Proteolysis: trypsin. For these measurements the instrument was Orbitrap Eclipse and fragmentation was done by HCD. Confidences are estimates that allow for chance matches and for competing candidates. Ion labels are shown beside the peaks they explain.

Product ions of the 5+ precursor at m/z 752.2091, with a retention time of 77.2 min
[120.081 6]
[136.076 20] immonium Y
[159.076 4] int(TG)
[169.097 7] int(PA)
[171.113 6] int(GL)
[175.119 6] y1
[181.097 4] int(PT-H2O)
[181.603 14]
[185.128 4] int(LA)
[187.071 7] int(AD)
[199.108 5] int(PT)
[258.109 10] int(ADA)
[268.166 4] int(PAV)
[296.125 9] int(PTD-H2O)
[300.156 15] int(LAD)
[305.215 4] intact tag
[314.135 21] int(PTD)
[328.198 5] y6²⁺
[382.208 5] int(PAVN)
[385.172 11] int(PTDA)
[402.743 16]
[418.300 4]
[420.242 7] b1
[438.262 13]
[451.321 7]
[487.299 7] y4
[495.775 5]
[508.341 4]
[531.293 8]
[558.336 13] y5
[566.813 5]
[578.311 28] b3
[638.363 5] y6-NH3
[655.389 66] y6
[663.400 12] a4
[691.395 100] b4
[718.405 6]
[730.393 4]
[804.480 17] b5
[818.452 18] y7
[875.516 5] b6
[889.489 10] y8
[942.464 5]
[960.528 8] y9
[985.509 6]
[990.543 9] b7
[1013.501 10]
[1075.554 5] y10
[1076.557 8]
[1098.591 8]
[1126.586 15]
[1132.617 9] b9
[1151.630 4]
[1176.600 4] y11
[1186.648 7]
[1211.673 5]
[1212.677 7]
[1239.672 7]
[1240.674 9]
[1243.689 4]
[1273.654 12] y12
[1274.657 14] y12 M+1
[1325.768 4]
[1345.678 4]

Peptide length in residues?
Its length is 34 residues.

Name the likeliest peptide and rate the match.
- [TMTpro]-DTGLLADAALLSDTVRPTNAALPTDAAYPAVNVR | very high